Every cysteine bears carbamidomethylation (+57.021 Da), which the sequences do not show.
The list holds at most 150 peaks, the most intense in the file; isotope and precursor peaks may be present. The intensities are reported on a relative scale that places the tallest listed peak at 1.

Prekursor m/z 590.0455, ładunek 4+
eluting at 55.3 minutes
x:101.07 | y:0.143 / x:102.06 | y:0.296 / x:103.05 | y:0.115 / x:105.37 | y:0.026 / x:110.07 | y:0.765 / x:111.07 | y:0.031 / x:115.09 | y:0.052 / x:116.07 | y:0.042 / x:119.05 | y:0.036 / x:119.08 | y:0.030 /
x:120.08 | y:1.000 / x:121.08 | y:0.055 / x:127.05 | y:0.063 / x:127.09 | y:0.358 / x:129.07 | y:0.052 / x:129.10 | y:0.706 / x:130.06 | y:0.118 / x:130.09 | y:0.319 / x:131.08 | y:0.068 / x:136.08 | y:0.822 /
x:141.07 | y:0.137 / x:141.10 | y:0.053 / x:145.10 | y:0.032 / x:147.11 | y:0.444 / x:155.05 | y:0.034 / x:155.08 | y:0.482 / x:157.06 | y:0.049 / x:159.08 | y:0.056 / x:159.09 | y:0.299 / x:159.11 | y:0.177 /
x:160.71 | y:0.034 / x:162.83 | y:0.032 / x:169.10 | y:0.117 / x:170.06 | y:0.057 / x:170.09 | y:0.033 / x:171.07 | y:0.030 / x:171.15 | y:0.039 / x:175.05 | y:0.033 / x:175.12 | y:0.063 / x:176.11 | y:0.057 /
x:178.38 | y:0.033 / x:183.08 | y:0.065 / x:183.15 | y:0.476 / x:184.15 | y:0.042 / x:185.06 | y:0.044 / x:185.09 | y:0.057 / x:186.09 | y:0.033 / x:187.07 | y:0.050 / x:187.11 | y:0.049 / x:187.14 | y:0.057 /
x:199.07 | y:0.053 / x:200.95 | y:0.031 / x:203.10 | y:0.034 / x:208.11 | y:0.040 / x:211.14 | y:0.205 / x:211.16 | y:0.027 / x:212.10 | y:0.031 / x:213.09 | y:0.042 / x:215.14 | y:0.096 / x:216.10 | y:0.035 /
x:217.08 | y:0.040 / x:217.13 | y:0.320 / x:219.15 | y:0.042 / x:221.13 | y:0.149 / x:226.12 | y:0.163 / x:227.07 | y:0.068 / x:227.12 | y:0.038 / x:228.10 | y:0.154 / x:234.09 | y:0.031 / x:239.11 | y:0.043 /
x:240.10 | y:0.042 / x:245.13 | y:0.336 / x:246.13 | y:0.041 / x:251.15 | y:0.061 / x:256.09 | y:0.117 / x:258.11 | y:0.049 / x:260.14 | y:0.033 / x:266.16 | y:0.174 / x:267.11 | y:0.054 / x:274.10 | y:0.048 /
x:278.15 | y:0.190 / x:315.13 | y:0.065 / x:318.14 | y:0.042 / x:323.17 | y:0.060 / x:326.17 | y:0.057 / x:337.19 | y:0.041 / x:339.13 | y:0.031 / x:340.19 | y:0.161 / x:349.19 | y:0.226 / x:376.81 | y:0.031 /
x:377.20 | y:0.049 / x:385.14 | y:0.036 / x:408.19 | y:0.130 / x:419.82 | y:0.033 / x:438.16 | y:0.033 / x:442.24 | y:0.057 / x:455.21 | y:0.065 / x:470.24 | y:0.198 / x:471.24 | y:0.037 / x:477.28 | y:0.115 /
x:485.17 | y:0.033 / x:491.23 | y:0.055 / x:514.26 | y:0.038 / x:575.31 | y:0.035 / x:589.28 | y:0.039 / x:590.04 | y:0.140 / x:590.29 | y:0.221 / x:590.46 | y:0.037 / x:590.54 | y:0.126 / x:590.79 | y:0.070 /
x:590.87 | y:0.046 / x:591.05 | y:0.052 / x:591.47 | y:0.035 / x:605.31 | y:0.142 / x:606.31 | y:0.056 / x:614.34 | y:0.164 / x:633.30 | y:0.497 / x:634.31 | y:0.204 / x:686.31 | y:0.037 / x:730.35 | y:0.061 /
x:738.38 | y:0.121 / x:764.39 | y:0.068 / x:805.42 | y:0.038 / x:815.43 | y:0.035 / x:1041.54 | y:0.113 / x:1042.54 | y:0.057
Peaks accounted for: imm Q 101.07, imm E 102.06, imm H 110.07, imm H M+1 111.07, imm F 120.08, imm F M+1 121.08, a2 127.09, int(AG) 129.07, y1-H2O 129.10, y1-NH3 130.09, imm Y 136.08, int(PA-CO) 141.10, y1 147.11, b2 155.08, int(PA) 169.10, int(PL-CO) 183.15, int(PL-CO) M+1 184.15, int(GE) 187.07, b3-H2O 208.11, int(PL) 211.14, int(PF-CO) 217.13, b3 226.12, b3 M+1 227.12, int(EQ-H2O) 240.10, int(PF) 245.13, int(PF) M+1 246.13, int(LH) 251.15, int(DGT-H2O) 256.09, int(EQ) 258.11, y2-H2O 260.14, int(HK) 266.16, int(DGT) 274.10, y2 278.15, int(GEQ) 315.13, b4 323.17, int(HKA) 337.19, int(PLE) 340.19, y3 349.19, int(PFY) 408.19, int(PLED) 455.21, b5 470.24, b5 M+1 471.24, y4 477.28, parent++++ 590.04, parent++++ M+1 590.29, parent++++ M+2 590.54, a6 605.31, a6 M+1 606.31, y5 614.34, b6 633.30, b6 M+1 634.31, b7 730.35, y9 1041.54, y9 M+1 1042.54
Top hit: GPAPFYPLEDGTAGEQLHKAMK, 0.99
Mods: none
Molecular formula: C106H161N27O32S
Explained intensity: 73%
Observed mass: 2356.153 Da

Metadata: Proteins were digested with trypsin. Acquisition: HCD on Q Exactive.